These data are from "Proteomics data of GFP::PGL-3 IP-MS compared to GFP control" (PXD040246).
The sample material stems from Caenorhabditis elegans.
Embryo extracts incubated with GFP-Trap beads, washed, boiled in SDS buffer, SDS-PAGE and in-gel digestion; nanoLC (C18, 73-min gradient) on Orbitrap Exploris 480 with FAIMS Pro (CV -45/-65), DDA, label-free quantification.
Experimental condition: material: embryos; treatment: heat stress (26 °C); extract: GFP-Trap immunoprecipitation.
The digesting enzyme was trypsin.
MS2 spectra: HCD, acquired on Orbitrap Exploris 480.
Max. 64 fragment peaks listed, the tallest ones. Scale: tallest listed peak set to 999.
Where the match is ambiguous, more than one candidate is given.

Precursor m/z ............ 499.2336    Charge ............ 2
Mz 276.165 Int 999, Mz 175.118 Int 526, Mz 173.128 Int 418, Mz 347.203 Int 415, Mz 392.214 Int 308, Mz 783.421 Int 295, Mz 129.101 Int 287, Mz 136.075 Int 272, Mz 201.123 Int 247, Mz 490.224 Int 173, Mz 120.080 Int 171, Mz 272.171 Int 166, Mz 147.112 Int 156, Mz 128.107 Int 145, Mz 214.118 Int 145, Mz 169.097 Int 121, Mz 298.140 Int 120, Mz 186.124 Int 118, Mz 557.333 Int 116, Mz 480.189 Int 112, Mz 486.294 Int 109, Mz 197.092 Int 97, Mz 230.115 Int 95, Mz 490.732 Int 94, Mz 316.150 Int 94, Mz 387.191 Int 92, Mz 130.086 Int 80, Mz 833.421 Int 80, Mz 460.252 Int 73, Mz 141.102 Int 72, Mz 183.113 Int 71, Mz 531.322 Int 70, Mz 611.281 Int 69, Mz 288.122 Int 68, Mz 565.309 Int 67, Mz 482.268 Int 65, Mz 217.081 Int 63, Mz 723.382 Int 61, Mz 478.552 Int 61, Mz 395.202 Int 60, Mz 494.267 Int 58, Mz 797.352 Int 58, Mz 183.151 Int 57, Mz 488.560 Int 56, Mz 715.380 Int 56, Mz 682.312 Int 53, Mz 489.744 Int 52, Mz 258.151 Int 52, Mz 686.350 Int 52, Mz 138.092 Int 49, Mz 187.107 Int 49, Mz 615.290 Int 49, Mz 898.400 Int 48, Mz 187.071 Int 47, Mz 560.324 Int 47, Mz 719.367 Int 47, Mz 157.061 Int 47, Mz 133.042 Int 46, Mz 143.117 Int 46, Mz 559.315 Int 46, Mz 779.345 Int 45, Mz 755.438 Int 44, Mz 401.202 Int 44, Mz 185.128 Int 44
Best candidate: VTDALC[Trioxidation]ATR (confidence 0.90)
Error: -2.0 ppm | Bonds covered: 7 of 8 | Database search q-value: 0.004 | Order taken from the database: L5-C6
Ions assigned:
Mz 276.165 Int 999 y2, Mz 175.118 Int 526 y1, Mz 173.128 Int 418 a2, Mz 347.203 Int 415 y3, Mz 392.214 Int 308 none, Mz 783.421 Int 295 none, Mz 129.101 Int 287 none, Mz 136.075 Int 272 none, Mz 201.123 Int 247 b2, Mz 490.224 Int 173 precursor-18^2, Mz 120.080 Int 171 none, Mz 272.171 Int 166 none, Mz 147.112 Int 156 none, Mz 128.107 Int 145 none, Mz 214.118 Int 145 none, Mz 169.097 Int 121 none, Mz 298.140 Int 120 b3-18, Mz 186.124 Int 118 none, Mz 557.333 Int 116 none, Mz 480.189 Int 112 y4-18, Mz 486.294 Int 109 none, Mz 197.092 Int 97 none, Mz 230.115 Int 95 none, Mz 490.732 Int 94 none, Mz 316.150 Int 94 b3, Mz 387.191 Int 92 b4, Mz 130.086 Int 80 none, Mz 833.421 Int 80 none, Mz 460.252 Int 73 none, Mz 141.102 Int 72 none, Mz 183.113 Int 71 b2-18, Mz 531.322 Int 70 none, Mz 611.281 Int 69 y5, Mz 288.122 Int 68 none, Mz 565.309 Int 67 none, Mz 482.268 Int 65 b5-18, Mz 217.081 Int 63 internal TD, Mz 723.382 Int 61 none, Mz 478.552 Int 61 none, Mz 395.202 Int 60 none, Mz 494.267 Int 58 none, Mz 797.352 Int 58 y7, Mz 183.151 Int 57 none, Mz 488.560 Int 56 none, Mz 715.380 Int 56 none, Mz 682.312 Int 53 y6, Mz 489.744 Int 52 none, Mz 258.151 Int 52 y2-18, Mz 686.350 Int 52 none, Mz 138.092 Int 49 none, Mz 187.107 Int 49 none, Mz 615.290 Int 49 none, Mz 898.400 Int 48 y8, Mz 187.071 Int 47 internal DA, Mz 560.324 Int 47 none, Mz 719.367 Int 47 none, Mz 157.061 Int 47 none, Mz 133.042 Int 46 none, Mz 143.117 Int 46 none, Mz 559.315 Int 46 none, Mz 779.345 Int 45 y7-18, Mz 755.438 Int 44 none, Mz 401.202 Int 44 internal TDAL, Mz 185.128 Int 44 internal AL